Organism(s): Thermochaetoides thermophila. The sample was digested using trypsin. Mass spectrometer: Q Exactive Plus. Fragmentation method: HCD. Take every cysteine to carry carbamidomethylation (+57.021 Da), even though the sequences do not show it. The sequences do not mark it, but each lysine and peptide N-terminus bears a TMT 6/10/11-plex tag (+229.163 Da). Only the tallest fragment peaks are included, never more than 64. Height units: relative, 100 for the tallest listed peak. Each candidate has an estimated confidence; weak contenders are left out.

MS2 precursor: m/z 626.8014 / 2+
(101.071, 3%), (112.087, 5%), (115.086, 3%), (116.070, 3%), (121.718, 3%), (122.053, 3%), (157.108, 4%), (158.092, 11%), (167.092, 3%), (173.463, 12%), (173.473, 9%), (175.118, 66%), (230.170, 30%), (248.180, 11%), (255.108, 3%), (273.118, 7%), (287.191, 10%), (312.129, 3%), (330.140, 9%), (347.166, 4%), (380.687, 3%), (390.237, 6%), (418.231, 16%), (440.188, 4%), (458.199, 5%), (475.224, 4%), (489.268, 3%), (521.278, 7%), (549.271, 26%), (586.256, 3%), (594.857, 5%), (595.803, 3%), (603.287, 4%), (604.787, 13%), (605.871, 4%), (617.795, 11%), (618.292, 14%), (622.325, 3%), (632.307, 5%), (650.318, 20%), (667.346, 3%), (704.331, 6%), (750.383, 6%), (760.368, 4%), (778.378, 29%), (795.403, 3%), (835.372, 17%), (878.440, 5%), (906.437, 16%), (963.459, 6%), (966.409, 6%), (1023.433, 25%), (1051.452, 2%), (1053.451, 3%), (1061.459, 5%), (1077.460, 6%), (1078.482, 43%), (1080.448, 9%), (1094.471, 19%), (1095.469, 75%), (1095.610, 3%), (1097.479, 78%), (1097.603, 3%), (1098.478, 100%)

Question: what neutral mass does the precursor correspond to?
The neutral mass is 1251.588 Da, from (m/z − 1.00728) × 2.

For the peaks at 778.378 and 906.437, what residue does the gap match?
A difference of 128.059 is observed; it matches glutamine (Q), residue mass 128.059.

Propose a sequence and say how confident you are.
GMMTQQGDR [very strong, 99%]

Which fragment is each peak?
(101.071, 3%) [immonium Q], (112.087, 5%) [immonium R-NH3], (115.086, 3%) [?], (116.070, 3%) [?], (121.718, 3%) [?], (122.053, 3%) [?], (157.108, 4%) [y1-H2O], (158.092, 11%) [y1-NH3], (167.092, 3%) [?], (173.463, 12%) [?], (173.473, 9%) [?], (175.118, 66%) [y1], (230.170, 30%) [intact tag], (248.180, 11%) [?], (255.108, 3%) [?], (273.118, 7%) [y2-NH3], (287.191, 10%) [b1], (312.129, 3%) [?], (330.140, 9%) [y3-NH3], (347.166, 4%) [y3], (380.687, 3%) [?], (390.237, 6%) [a2], (418.231, 16%) [b2], (440.188, 4%) [?], (458.199, 5%) [y4-NH3], (475.224, 4%) [y4], (489.268, 3%) [?], (521.278, 7%) [a3], (549.271, 26%) [b3], (586.256, 3%) [y5-NH3], (594.857, 5%) [?], (595.803, 3%) [?], (603.287, 4%) [y5], (604.787, 13%) [?], (605.871, 4%) [?], (617.795, 11%) [prec-H2O++], (618.292, 14%) [prec-NH3++], (622.325, 3%) [a4], (632.307, 5%) [b4-H2O], (650.318, 20%) [b4], (667.346, 3%) [?], (704.331, 6%) [y6], (750.383, 6%) [a5], (760.368, 4%) [b5-H2O], (778.378, 29%) [b5], (795.403, 3%) [?], (835.372, 17%) [y7], (878.440, 5%) [a6], (906.437, 16%) [b6], (963.459, 6%) [b7], (966.409, 6%) [y8], (1023.433, 25%) [?], (1051.452, 2%) [?], (1053.451, 3%) [?], (1061.459, 5%) [b8-NH3], (1077.460, 6%) [?], (1078.482, 43%) [b8], (1080.448, 9%) [?], (1094.471, 19%) [?], (1095.469, 75%) [?], (1095.610, 3%) [?], (1097.479, 78%) [?], (1097.603, 3%) [?], (1098.478, 100%) [?]